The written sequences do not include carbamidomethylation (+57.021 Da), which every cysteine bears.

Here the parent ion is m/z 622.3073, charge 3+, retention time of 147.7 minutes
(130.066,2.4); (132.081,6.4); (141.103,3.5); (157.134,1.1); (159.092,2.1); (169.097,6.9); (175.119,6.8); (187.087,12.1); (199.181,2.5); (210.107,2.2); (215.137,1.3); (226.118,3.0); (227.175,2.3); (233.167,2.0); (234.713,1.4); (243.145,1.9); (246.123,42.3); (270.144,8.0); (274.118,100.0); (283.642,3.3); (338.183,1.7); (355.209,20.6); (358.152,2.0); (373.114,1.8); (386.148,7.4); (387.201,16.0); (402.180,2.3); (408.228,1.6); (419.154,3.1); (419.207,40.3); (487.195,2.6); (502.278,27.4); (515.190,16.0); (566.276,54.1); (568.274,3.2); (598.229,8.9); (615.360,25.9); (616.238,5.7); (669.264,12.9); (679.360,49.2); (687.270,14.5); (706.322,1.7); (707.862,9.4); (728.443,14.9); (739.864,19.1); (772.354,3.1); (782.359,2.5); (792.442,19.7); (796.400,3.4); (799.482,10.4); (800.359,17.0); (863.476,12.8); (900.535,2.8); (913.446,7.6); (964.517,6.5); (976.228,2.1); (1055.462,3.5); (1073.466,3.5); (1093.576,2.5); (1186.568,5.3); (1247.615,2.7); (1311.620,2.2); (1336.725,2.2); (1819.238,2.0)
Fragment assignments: 175.12 y1 +R | 419.21 y3 +PM[+15.9949] | 210.11 y3^2+ | 566.28 y4 +F | 283.64 y4^2+ | 679.36 y5 +L | 792.44 y6 +I | 863.48 y7 +A | 964.52 y8 +T | 1093.58 y9 +E | 739.86 y13^2+ | 796.40 y14^2+ +L | 274.12 b2 +SW | 387.20 b3 +L | 772.35 b7 | 1073.47 b10 +ETA | 1186.57 b11 +I | 355.21 y3-64 | 402.18 y3-17 | 502.28 y4-64 | 615.36 y5-64 | 728.44 y6-64 | 799.48 y7-64 | 900.54 y8-64 | 707.86 y13-64^2+ | 1055.46 b10-18 | 246.12 a2 | 141.10 int PA-28 | 169.10 int PA | 199.18 int IL-28 | 226.12 int PAG | 227.18 int IL | 386.15 int PAGC | 515.19 int PAGCE | 616.24 int PAGCET | 159.09 immonium W
Leading candidate: SWLPAGCETAILFPM[+15.9949]R [0.99]
Calculated mass: 1863.9012 Da | Precursor mass error: -0.6 ppm | Matched intensity: 81% | Measured neutral mass: 1863.900 Da | Residues whose order the peaks leave open: S1-W2, P4-C7, P14-M15

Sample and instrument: Sample organism: Homo sapiens. Recorded for this sample: strain: OVCAR5; material: exosomes from cell culture; health: epithelial ovarian cancer; method: Q Exactive LC-MS/MS. Peptides were generated by digestion with trypsin. Dissociation method: HCD.